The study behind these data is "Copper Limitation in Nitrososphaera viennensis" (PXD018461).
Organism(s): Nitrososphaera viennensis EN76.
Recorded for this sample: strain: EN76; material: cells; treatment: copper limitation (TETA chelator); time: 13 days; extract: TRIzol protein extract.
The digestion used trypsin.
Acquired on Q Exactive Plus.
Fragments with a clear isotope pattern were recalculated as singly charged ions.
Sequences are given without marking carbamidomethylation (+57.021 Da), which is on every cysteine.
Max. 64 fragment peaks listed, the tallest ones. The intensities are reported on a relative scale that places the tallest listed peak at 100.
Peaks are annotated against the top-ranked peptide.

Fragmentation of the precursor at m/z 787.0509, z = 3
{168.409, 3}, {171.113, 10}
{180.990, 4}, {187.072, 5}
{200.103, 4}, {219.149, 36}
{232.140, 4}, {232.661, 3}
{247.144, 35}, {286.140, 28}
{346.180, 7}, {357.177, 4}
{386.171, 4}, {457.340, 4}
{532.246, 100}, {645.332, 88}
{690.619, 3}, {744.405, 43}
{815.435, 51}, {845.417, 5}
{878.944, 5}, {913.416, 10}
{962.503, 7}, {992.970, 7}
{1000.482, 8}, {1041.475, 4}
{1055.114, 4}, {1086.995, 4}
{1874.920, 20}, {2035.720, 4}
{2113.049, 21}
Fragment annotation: y2 +GR 232.14, y3 +N 346.18, y5 +GE 532.25, y6 +I 645.33, y7 +V 744.41, y8 +A 815.44, y9 +F 962.50, y15^2 845.42, y17 +GQ 1874.92, b2 +VA 171.11, b3 +D 286.14, b4 +A 357.18, internal-AD 187.07, internal-AQ 200.10
Possible peptides:
1. VADAQGQRIDNNDFAVIGENGR, secure
Mods: none
Formula: C97H155N33O36
Monoisotopic mass: 2358.1312 Da
Intensity explained: 70%
Cleavages seen: 12 of 21
Species: Nitrososphaera viennensis
Observed mass: 2358.131 Da